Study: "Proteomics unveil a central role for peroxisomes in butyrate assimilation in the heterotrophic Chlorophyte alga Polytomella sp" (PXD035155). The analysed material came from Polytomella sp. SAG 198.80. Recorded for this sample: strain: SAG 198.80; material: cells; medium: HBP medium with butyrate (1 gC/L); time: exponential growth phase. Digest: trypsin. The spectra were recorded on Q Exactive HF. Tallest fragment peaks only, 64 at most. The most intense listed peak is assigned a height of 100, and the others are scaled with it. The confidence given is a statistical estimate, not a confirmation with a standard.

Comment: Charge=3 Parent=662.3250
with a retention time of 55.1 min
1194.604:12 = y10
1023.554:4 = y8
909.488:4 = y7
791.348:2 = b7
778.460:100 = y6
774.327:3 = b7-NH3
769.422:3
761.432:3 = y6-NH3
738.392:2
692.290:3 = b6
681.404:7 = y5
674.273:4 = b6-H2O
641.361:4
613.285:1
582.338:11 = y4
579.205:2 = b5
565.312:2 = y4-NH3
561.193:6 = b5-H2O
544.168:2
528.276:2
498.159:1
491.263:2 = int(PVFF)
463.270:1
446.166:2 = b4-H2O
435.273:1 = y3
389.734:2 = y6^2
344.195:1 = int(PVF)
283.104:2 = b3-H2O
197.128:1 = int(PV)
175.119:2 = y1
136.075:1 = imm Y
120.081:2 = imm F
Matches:
#1 EGNYDLVGNNMPVFFIR [99%]
Modifications: none
Theoretical neutral mass: 1983.9513 Da
Cleavages seen: 10 of 16
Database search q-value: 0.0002
Source protein: catalase (PPAR00522_LOCUS17514, A0A7S0VC05)
Protein positions: 17-33
Stretches of unproven order: E1-D5, G8-N9, F15-I16